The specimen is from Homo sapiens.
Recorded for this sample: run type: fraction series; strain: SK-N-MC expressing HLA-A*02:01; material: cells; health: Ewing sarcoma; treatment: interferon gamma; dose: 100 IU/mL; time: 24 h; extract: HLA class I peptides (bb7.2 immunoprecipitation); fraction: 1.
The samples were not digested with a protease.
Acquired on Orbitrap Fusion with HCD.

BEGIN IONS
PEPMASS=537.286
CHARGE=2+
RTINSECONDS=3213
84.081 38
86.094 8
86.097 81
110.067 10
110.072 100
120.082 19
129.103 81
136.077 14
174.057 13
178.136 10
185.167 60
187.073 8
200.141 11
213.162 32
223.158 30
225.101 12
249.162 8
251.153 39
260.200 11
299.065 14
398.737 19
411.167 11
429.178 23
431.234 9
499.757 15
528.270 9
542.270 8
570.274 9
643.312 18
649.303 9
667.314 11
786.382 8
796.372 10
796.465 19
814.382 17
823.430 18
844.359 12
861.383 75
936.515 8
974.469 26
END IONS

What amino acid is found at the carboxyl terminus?
L/I, that is, leucine or isoleucine.

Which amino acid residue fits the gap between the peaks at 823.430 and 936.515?
The gap equals 113.085 and corresponds to leucine or isoleucine (L/I), which has a residue mass of 113.084.

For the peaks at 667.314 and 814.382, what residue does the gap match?
Between the peaks lies a gap of 147.068, matching phenylalanine (F), for which the residue mass is 147.068.

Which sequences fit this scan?
HLGEETFKL (secure, 99%)

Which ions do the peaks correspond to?
* 260.200 = y2
* 823.430 = y7
* 936.515 = y8
* 251.153 = b2
* 667.314 = b6
* 814.382 = b7
* 649.303 = b6-H2O
* 796.372 = b7-H2O
* 223.158 = a2
* 786.382 = a7
* 84.081 = K-NH3 immonium
* 86.097 = L/I immonium
* 110.072 = H immonium
* 120.082 = F immonium

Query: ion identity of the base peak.
You are looking at H immonium at m/z 110.072, which corresponds to the immonium ion of histidine.

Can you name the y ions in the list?
y2, y7 and y8.

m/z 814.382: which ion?
The m/z 814.382 peak is b7, meaning the first 7 residues (HLGEETF), charge 1+.